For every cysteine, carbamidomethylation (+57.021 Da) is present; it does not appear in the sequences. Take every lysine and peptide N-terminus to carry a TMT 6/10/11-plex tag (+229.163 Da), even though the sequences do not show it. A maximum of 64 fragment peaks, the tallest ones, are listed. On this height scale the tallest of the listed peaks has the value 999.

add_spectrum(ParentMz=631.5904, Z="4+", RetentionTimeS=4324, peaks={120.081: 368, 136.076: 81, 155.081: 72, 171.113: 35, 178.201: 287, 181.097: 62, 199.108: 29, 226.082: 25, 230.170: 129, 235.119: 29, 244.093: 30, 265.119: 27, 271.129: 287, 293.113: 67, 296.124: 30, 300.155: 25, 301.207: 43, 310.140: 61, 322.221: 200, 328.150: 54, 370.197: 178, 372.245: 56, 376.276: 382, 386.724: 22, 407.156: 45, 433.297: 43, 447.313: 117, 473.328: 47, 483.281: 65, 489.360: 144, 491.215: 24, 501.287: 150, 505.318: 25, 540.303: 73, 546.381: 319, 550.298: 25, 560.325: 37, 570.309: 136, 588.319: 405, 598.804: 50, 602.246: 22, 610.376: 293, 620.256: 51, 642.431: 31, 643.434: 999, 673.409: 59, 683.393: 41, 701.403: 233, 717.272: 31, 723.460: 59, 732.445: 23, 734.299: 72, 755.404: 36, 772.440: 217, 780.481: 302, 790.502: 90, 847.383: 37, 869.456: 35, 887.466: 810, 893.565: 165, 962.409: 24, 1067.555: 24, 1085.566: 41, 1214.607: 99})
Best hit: AAESLADPTEYENLFPGLK
Match confidence: near certain
Modifications: only the fixed ones; Mass error: +0.6 ppm; Bonds covered: 14 of 18; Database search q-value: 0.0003; Organism: Mus musculus; Measured neutral mass: 2522.332 Da
Fragment matches:
- F immonium, 120.081
- Y immonium, 136.076
- PG internal, 155.081
- GL internal, 171.113
- PT-H2O internal, 181.097
- PT internal, 199.108
- EN-H2O internal, 226.082
- intact tag, 230.170
- EN internal, 244.093
- EY-CO internal, 265.119
- EY internal, 293.113
- LAD internal, 300.155
- b1, 301.207
- PTE-H2O internal, 310.140
- y4++, 322.221
- PTE internal, 328.150
- b2, 372.245
- y1, 376.276
- YEN internal, 407.156
- b3-H2O, 483.281
- y2, 489.360
- PTEY internal, 491.215
- b3, 501.287
- y3, 546.381
- a4, 560.325
- b4-H2O, 570.309
- b4, 588.319
- PTEYE internal, 620.256
- y4, 643.434
- a5, 673.409
- b5-H2O, 683.393
- b5, 701.403
- PTEYEN internal, 734.299
- b6, 772.440
- y5, 790.502
- b7-H2O, 869.456
- b7, 887.466
- b9-H2O, 1067.555
- b9, 1085.566
- b10, 1214.607

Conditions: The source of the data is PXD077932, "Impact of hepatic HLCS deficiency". Organism: Mus musculus. The sample: run type: fraction series; material: liver; genotype: Hlcs floxed; time: 24 h fasted; tmt mix: eGFP-injected control and iCre-injected Hlcs liver knockout; fraction: 3. Digestion protease: trypsin. Spectra from Orbitrap Fusion Lumos, fragmentation method HCD.